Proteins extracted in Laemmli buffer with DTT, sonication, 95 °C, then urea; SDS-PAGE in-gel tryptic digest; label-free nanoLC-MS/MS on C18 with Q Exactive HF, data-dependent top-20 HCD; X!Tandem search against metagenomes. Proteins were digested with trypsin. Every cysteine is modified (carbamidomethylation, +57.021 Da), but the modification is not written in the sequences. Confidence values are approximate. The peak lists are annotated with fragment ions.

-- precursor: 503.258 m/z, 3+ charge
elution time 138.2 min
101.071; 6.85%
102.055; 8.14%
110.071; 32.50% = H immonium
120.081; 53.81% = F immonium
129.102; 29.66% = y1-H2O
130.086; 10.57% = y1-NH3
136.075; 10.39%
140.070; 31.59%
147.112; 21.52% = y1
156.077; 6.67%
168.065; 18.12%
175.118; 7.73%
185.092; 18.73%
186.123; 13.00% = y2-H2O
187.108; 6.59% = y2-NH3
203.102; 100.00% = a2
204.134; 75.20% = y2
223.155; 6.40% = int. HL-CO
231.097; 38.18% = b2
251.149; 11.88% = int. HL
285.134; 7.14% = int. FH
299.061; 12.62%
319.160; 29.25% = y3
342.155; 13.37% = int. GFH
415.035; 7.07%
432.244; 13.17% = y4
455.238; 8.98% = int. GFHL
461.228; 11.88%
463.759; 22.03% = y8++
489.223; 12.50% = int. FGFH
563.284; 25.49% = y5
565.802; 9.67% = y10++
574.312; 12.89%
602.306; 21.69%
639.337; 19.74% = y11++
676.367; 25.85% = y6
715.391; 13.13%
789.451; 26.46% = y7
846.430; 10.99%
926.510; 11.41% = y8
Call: TQ(deam)FGFHLIMLDGK
Estimated probability: 0.99
Alternative assignments: n/a
PTMs: deamidation on Q2; Explained intensity: 76%; Observed mass: 1506.752 Da; Order not shown by the fragments: T1-Q2, G4-F5